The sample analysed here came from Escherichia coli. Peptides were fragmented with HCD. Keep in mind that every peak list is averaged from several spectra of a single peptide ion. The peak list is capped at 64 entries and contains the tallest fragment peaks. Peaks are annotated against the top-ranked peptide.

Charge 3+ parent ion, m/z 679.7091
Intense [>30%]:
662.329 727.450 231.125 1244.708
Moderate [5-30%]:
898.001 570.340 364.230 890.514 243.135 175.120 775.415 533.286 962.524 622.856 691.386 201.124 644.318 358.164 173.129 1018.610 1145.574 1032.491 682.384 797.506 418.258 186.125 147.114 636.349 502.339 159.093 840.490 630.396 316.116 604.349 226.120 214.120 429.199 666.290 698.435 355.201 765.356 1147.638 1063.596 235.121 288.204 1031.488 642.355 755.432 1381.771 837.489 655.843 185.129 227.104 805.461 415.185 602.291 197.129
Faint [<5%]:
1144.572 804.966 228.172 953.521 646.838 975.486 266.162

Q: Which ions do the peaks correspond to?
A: y1 +R = 175.120, y2 +I = 288.204, y4 +LT = 502.339, y5 +Q = 630.396, y6 +P = 727.450, y6 2+ = 364.230, y7 +Y = 890.514, y8 +K = 1018.610, y10 +PE = 1244.708, y10 2+ = 622.856, y11 +H = 1381.771, y11 2+ = 691.386, y12 2+ +K = 755.432, y13 2+ +V = 804.966, y14 2+ +A = 840.490, y15 2+ +D = 898.001, y16 2+ +E = 962.524, b2 +LE = 243.135, b3 +D = 358.164, b4 +A = 429.199, b11 2+ = 655.843, y3-H2O 2+ = 186.125, y11-H2O 2+ = 682.384, y16-H2O 2+ = 953.521, b7-H2O = 775.415, b11-H2O 2+ = 646.838, PQ internal = 226.120, PE internal = 227.104, VK internal = 228.172, HP internal = 235.121, KH internal = 266.162, EDA internal = 316.116, PEK internal = 355.201, EDAV internal = 415.185, y13 2+ 13C = 805.461

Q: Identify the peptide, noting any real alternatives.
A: LEDAVKHPEKYPQLTIR
How sure: high, 99%

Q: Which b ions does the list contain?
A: b2, b3, b4 and b11.

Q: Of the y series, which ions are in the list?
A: y1, y2, y4, y5, y6, y7, y8, y10, y11, y12, y13, y14, y15 and y16.

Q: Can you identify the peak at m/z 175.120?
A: m/z 175.120: y1, the last residue (R), charge 1+.